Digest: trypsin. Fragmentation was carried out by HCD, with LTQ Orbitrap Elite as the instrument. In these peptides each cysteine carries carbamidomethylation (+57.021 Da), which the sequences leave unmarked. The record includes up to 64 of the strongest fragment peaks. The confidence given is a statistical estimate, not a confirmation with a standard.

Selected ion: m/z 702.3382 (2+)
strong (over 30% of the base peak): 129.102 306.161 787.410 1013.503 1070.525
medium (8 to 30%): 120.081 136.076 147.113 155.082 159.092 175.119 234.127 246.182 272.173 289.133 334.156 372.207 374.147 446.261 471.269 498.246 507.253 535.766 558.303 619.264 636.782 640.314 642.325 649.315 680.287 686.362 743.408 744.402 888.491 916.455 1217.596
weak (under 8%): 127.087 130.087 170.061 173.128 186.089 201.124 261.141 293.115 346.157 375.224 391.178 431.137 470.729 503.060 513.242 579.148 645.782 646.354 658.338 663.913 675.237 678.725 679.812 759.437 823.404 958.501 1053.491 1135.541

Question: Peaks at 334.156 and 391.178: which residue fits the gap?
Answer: It works out to 57.022, which fits glycine (G) (residue mass 57.021).

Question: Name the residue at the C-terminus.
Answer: Arginine, written R.

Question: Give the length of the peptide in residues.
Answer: 12 residues in total.

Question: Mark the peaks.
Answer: 175.119 y1 | 272.173 y2 | 471.269 y4 | 558.303 y5 | 686.362 y6 | 787.410 y7 | 916.455 y8 | 1013.503 y9 | 507.253 y9 2+ | 1070.525 y10 | 535.766 y10 2+ | 1217.596 y11 | 334.156 b2 | 391.178 b3 | 498.246 y9-H2O 2+ | 1053.491 y10-NH3 | 306.161 a2 | 127.087 internal GP-CO | 155.082 internal GP | 120.081 immonium F | 159.092 immonium W

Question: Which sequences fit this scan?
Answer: WFGPETQSAQPR
How sure: confident, 99%

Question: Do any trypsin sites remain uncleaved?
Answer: None present.